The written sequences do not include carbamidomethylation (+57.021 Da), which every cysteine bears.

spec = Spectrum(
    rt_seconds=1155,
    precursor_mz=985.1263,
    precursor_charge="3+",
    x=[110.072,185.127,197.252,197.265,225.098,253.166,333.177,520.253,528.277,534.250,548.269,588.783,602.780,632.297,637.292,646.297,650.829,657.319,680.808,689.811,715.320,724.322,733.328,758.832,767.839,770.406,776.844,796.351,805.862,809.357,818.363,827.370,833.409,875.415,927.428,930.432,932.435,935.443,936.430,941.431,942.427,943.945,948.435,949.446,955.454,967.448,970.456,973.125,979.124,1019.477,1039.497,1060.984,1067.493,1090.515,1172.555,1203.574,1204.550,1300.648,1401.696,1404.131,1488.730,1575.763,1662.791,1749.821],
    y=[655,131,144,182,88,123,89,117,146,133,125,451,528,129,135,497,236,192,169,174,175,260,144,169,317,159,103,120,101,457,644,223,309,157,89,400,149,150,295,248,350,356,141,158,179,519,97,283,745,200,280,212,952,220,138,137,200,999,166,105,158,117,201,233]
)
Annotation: 110.072 is Imm-H, 185.127 is internal LA, 225.098 is internal HS, 253.166 is b2-NH3, 333.177 is y3, 528.277 is b4, 534.250 is b8²⁺, 548.269 is y5, 602.780 is b9²⁺, 637.292 is b10-H2O²⁺, 646.297 is b10²⁺, 650.829 is y12²⁺, 657.319 is b5, 680.808 is b11-H2O²⁺, 689.811 is b11²⁺, 724.322 is b12-H2O²⁺, 733.328 is b12²⁺, 767.839 is b13-H2O²⁺, 770.406 is b6, 776.844 is b13²⁺, 818.363 is b14-H2O²⁺, 827.370 is b14²⁺, 833.409 is y7, 875.415 is y17²⁺, 930.432 is b7, 932.435 is b16²⁺, 943.945 is y18²⁺, 948.435 is y8, 949.446 is y8 M+1, 979.124 is prec-H2O³⁺, 1019.477 is y9, 1039.497 is a8, 1060.984 is b19²⁺, 1067.493 is b8, 1090.515 is y10, 1204.550 is b9, 1300.648 is y12, 1401.696 is y13, 1404.131 is b25²⁺, 1488.730 is y14, 1575.763 is y15, 1662.791 is y16, 1749.821 is y17
Leading candidate: IREEELCHHSSSSTPLAADRESQGEK
Match probability: 0.99
Mods: only the fixed ones
Chemical formula: C119H193N39O47S
Theoretical neutral mass: 2952.3632 Da
Mass error: -2.1 ppm
Explained intensity: 72%
Backbone bonds with an ion: 18 of 25
Protein match: Nuclear envelope pore membrane protein POM 121 (POM121, Q96HA1)
Protein positions: 455-480
Observed mass: 2952.357 Da

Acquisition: Species of origin: Homo sapiens. The digest was prepared with trypsin. Fragment ions were generated by HCD.